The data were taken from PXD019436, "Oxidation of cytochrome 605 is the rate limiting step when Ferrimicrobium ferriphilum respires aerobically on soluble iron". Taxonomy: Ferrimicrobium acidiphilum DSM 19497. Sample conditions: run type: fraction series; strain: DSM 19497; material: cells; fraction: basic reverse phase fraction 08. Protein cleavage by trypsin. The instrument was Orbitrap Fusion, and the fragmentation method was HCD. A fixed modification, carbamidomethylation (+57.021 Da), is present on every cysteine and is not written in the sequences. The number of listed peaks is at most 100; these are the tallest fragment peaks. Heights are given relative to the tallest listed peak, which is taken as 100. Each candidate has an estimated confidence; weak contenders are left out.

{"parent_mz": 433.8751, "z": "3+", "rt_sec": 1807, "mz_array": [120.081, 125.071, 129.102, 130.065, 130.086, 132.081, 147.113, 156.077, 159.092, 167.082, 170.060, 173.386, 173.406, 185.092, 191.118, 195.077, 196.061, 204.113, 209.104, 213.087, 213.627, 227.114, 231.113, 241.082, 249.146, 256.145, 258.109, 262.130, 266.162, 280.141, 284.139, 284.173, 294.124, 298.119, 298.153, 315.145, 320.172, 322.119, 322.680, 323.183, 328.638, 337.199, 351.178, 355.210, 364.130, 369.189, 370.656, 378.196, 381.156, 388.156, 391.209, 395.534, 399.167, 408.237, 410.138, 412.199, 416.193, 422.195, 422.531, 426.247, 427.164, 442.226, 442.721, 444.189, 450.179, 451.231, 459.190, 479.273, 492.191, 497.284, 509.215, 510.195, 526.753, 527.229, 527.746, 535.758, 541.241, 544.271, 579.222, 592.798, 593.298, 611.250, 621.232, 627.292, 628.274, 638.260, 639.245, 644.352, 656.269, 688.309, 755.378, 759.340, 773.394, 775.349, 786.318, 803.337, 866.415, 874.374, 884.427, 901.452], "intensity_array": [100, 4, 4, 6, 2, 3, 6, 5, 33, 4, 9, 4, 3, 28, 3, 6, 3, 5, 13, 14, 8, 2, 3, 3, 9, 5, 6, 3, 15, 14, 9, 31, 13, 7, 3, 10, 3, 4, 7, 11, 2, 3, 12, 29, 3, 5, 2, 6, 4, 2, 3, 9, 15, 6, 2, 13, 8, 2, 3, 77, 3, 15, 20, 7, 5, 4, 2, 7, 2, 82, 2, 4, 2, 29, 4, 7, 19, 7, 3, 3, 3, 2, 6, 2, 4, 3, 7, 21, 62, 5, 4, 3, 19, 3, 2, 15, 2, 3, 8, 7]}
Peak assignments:
y1 147.113
y2 284.173
y3 355.210
y4 426.247
y4++ 213.627
y5 497.284
y5++ 249.146
y6 644.352
y6++ 322.680
y7 773.394
y8 901.452
y8++ 451.231
y9++ 544.271
y10++ 592.798
y10+++ 395.534
b2 213.087
b3 399.167
b4 527.229
b5 656.269
b6 803.337
b7 874.374
y1-H2O 129.102
y1-NH3 130.086
y2-H2O 266.162
y3-H2O 337.199
y4-H2O 408.237
y7-H2O 755.378
y7-H2O++ 378.196
y8-NH3 884.427
y8-H2O++ 442.226
y8-NH3++ 442.721
y9-NH3++ 535.758
b2-H2O 195.077
b3-H2O 381.156
b4-H2O 509.215
b4-NH3 510.195
b5-H2O 638.260
b5-NH3 639.245
b6-NH3 786.318
a2 185.092
a5 628.274
internal AH 209.104
internal PW-CO 256.145
internal QE 258.109
internal AAH 280.141
internal PW 284.139
internal WQ 315.145
internal AAAH 351.178
internal PWQ 412.199
internal WQE 444.189
internal PWQE 541.241
internal PWQEF 688.309
Imm-F 120.081
Imm-W 159.092
y10++ 13C 593.298
First choice: DPWQEFAAAHK
Confidence: 99%
Modifications: none | Explained intensity: 83% | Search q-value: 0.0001 | Source protein: 30S ribosomal protein S1 (rpsA, A0A0D8FSJ1) | Residues: 289-299 | Protein's organism: Ferrimicrobium acidiphilum | Precursor neutral mass: 1298.603 Da